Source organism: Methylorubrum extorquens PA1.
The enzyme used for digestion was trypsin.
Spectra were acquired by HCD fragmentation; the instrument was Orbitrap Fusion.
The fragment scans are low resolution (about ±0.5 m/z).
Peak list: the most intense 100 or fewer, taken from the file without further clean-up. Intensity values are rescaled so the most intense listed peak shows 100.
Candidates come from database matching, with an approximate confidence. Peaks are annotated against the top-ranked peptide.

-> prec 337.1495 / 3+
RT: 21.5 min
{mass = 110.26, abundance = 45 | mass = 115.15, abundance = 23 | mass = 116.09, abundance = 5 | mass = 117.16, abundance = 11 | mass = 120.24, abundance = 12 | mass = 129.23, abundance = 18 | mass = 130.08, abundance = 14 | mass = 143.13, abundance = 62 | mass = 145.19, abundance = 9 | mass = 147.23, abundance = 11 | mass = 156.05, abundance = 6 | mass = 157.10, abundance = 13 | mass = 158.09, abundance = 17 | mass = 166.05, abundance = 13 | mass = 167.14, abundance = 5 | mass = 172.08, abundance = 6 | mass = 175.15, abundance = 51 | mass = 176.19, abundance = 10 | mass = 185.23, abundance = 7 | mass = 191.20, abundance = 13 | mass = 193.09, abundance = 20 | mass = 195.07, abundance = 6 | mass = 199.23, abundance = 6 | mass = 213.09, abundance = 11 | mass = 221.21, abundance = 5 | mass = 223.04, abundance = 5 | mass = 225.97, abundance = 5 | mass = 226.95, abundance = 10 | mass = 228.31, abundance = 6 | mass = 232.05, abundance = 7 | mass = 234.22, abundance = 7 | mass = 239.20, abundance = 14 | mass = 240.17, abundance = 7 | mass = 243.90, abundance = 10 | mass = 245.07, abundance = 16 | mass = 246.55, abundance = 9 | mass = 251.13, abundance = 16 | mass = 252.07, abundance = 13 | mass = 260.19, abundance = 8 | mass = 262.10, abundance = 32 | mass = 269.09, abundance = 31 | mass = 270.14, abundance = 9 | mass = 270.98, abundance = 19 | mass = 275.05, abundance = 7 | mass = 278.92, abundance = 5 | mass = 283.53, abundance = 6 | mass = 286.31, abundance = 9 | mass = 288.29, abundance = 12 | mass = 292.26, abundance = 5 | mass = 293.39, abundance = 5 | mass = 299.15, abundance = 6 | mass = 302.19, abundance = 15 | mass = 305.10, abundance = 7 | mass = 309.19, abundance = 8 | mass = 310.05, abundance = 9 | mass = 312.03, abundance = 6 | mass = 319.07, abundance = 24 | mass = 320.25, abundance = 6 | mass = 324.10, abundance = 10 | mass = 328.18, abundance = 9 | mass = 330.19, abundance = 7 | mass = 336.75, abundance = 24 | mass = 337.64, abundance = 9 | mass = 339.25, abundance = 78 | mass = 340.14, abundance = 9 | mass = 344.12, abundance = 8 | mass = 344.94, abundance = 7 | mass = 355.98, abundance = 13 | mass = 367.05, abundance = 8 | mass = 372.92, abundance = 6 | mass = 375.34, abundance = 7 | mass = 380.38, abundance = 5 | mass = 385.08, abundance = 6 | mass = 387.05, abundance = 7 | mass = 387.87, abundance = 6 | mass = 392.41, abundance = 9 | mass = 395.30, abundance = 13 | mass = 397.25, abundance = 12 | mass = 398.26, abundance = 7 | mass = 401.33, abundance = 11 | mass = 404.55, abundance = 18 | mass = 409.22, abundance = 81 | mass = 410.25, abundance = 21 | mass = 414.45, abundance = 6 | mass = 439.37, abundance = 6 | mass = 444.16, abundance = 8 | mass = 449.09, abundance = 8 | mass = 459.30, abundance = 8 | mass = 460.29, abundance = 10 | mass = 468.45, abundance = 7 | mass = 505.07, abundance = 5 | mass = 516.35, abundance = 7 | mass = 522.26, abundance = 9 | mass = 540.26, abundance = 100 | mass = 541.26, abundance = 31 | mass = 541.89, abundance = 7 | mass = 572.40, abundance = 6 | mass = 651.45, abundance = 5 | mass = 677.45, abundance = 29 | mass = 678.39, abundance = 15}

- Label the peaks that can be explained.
  y1 +R 175.15, y2 +S 262.10, y3 +F 409.22, y4 +M 540.26, y5 2+ +H 339.25, b2 +GG 115.15, y1-H2O 157.10, y1-NH3 or b4-H2O 2+ 158.09, H immonium 110.26, F immonium 120.24, y3 isotope 410.25, y4 isotope 541.26

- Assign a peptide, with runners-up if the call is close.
  GGSMHMFSR (0.99)

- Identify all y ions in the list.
  y1, y2, y3, y4 and y5.

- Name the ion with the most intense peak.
  That peak, m/z 540.26, is y4: the last 4 residues (MFSR), charge 1+.

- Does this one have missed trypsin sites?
  No.

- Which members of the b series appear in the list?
  b2.